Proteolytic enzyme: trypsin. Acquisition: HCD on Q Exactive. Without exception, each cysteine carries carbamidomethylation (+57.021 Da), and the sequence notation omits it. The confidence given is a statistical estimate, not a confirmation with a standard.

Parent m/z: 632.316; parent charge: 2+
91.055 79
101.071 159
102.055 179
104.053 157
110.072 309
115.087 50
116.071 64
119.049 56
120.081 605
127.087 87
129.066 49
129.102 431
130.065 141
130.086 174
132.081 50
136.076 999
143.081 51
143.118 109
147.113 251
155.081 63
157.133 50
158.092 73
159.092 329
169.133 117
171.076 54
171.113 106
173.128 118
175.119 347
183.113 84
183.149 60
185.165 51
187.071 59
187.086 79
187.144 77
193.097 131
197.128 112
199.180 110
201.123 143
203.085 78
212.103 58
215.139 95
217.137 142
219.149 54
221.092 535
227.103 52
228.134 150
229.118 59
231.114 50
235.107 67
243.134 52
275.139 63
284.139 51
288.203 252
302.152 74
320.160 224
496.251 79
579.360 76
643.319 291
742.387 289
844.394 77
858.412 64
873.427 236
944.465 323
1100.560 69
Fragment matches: y1 +R 175.119, y4 +TGY 496.251, y5 +F 643.319, y6 +V 742.387, y7 +M 873.427, y8 +A 944.465, y10 +GV 1100.560, b2 +YG 221.092, b3 +V 320.160, y1-NH3 158.092, b3-H2O 302.152, a2 193.097, int(VA-CO) 143.118, int(VA) 171.113, int(AM) 203.085, int(GVA) 228.134, int(MV) 231.114, imm(M) 104.053, imm(F) 120.081, imm(Y) 136.076
Top hit: YGVAMVFTGYR
Match confidence: confident
Mods: none | Calculated mass: 1262.6118 Da | Cleavages seen: 8 of 10 | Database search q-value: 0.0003 | Observed mass: 1262.617 Da